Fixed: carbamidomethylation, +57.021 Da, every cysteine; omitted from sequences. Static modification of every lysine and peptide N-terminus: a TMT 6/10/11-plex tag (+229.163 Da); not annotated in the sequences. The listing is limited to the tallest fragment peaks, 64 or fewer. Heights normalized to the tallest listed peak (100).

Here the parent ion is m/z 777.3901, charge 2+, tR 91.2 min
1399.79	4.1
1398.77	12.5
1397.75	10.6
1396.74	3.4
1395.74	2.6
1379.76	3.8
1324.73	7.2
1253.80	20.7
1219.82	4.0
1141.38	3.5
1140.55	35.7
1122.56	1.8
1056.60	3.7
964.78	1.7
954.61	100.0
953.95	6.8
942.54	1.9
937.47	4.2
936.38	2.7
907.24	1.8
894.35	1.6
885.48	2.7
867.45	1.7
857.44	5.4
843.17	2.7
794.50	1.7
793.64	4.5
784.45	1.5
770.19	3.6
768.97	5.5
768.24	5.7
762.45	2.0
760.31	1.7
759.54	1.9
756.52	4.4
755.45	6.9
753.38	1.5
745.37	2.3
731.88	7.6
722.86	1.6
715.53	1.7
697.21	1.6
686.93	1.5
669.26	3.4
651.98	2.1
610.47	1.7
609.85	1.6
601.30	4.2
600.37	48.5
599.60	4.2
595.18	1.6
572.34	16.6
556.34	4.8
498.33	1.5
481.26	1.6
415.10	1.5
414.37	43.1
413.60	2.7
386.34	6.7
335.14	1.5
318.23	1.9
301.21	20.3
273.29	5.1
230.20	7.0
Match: ALWPSTGNYCR (prob. 0.99)
Mods: only the fixed ones
Formula: C66[13C]4H105N18[15N]O19S
Intensity explained: 69%
Backbone bonds with an ion: 8 of 10
Protein's organism: Paratrimastix pyriformis
Fragment ions: y(8) = 954.61; b(3) = 600.37; b(2) = 414.37; y(9) = 1140.55; y(10) = 1253.80; b(1) = 301.21; a(3) = 572.34; a(2) = 386.34; y(7) = 857.44; a(1) = 273.29; b(3) iso1 = 601.30; y(8)-NH3 = 937.47; b(9) = 1219.82; b(10) = 1379.76; b(8) = 1056.60; y(9) iso1 = 1141.38; y(5) = 669.26; y(8)-H2O = 936.38; b(6) = 885.48

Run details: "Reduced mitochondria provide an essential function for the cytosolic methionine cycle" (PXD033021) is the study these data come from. Sample origin: Paratrimastix pyriformis. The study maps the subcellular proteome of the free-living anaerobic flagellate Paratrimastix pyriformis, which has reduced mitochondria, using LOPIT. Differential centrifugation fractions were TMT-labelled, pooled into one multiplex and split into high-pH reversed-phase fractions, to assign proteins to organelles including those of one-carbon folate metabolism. Protein digestion was performed with trypsin. MS instrument: Orbitrap Fusion | fragmentation: CID. Fragment m/z values are accurate only to about 0.5.